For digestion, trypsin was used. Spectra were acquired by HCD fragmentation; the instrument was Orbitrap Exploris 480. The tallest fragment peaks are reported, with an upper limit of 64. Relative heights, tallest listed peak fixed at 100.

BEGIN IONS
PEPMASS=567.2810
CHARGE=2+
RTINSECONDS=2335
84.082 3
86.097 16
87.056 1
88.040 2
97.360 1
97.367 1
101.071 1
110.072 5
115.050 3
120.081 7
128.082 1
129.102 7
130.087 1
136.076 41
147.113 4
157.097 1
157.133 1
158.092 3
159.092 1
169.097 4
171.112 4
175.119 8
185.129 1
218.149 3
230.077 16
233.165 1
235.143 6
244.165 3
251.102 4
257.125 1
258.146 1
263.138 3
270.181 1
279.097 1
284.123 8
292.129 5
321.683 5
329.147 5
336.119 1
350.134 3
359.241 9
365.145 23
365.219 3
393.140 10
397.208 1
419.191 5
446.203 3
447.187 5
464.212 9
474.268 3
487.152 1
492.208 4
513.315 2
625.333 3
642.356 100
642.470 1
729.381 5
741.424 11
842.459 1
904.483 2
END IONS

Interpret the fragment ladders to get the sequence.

At charge 2+, a precursor m/z of 567.2810 gives a neutral mass of 1132.547 Da.

y ladder (C-terminus first), start = water + proton (19.018):
y1 175.119: +156.101 = R
y3 359.241: +184.122 = a gap that could be A + L/I
y4 474.268: +115.027 = D
y6 642.356: +168.088 = a gap that could be A + P
y7 741.424: +99.068 = V
y8 904.483: +163.059 = Y
Remainder from the last y ion to MH+: 229.07 = a gap that could be D + N

b series, read from the N-terminus, starting from a proton (1.007):
b ion 115.050: +114.043 = a gap consistent with N, or G + G
b ion 230.077: +115.027 = D
b ion 393.140: +163.063 = Y
b ion 492.208: +99.068 = V

These singly charged ions give only part of the sequence: {114.043}DYV{168.088}D{184.122}R.

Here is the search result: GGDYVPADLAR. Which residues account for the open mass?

114.043: GG, 114.043 by calculation
168.088: PA, 168.090 by calculation
184.122: LA, 184.121 by calculation
Peptide mass: 1132.551 Da (calculated).

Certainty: very high
Annotated peaks: y6 (642.36), imm. Y (136.08), a4 (365.15), b3 (230.08), imm. L/I (86.10), y7 (741.42), b4 (393.14), a5 (464.21), y3 (359.24), int. PAD (284.12), y1 (175.12), int. YV-CO (235.14), y6²⁺ (321.68), b5 (492.21), int. PA (169.10), int. DY-CO (251.10), int. YV (263.14), b2 (115.05), y6-NH3 (625.33), y1-NH3 (158.09), y4 (474.27), imm. D (88.04), y8 (904.48), int. DY (279.10), a2 (87.06), int. LA (185.13), int. LA-CO (157.13), int. PADL (397.21), int. GDY (336.12)